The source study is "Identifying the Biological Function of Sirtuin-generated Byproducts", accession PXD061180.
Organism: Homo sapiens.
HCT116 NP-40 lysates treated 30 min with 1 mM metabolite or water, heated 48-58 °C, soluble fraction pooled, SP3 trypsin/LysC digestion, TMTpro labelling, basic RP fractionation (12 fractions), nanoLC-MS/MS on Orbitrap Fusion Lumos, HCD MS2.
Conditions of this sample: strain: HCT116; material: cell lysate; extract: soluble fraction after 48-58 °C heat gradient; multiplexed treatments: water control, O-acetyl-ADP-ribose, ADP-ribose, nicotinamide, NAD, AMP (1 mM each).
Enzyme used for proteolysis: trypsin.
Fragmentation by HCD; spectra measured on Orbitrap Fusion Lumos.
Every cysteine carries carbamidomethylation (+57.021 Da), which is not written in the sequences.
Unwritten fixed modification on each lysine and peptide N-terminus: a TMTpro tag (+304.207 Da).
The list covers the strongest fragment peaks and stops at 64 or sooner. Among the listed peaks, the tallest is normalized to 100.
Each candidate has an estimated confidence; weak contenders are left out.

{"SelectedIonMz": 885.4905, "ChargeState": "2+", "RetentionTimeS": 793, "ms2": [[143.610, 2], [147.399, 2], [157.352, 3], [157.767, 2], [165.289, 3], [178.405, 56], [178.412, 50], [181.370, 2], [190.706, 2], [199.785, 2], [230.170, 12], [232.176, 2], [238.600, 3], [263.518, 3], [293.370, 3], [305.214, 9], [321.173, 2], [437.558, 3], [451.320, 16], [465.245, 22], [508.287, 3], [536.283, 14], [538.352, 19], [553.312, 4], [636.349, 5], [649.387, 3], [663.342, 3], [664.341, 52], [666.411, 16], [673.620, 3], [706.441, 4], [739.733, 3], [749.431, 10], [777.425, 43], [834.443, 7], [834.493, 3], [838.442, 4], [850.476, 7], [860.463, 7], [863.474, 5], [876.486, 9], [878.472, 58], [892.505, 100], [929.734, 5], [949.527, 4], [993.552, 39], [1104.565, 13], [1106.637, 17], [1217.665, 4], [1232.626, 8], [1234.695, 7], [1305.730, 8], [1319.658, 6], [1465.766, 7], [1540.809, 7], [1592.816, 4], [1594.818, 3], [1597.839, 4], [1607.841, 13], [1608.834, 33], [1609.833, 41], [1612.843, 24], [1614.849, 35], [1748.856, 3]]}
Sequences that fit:
1) CAQITPEQSK: very strong
Modified residues: only the fixed ones; Chemical formula: C63[13C]14H130N16[15N]4O24S; Intensity explained: 57%; Order taken from the database: P6-E7
Identified fragments: 451.320 is y1; 538.352 is y2; 666.411 is y3; 892.505 is y5; 993.552 is y6; 1106.637 is y7; 1234.695 is y8; 1305.730 is y9; 465.245 is b1; 536.283 is b2; 664.341 is b3; 777.425 is b4; 878.472 is b5; 1104.565 is b7; 1232.626 is b8; 1319.658 is b9; 649.387 is y3-17; 1217.665 is y8-17; 860.463 is b5-18; 508.287 is a2; 636.349 is a3; 749.431 is a4; 850.476 is a5; 876.486 is p-18^2; 305.214 is cleaved tag